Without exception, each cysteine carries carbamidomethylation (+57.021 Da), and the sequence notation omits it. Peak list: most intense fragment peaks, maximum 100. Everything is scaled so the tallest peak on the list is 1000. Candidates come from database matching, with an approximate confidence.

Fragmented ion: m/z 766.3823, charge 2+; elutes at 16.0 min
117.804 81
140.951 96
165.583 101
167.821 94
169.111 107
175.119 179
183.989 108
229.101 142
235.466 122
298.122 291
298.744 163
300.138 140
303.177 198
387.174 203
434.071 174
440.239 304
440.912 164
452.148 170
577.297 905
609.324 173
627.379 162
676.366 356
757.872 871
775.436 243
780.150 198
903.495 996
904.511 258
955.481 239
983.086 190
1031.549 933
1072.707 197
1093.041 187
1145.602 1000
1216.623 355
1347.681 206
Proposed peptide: SPMANGAGAVVHHQR [0.99]
Chemical formula: C63H102N24O19S | Observed mass: 1530.750 Da
Fragment ions: 175.119: y1+; 229.101: PM internal; 298.122: b3-H2O+; 300.138: PMA internal; 303.177: y2+; 387.174: b4+; 440.239: y3+; 577.297: y4+; 676.366: y5+; 757.872: p-NH3++; 775.436: y6+; 903.495: y8+; 955.481: b11+; 1031.549: y10+; 1145.602: y11+; 1216.623: y12+; 1347.681: y13+

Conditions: Sample origin: Homo sapiens. The technique used to fragment the peptides was HCD.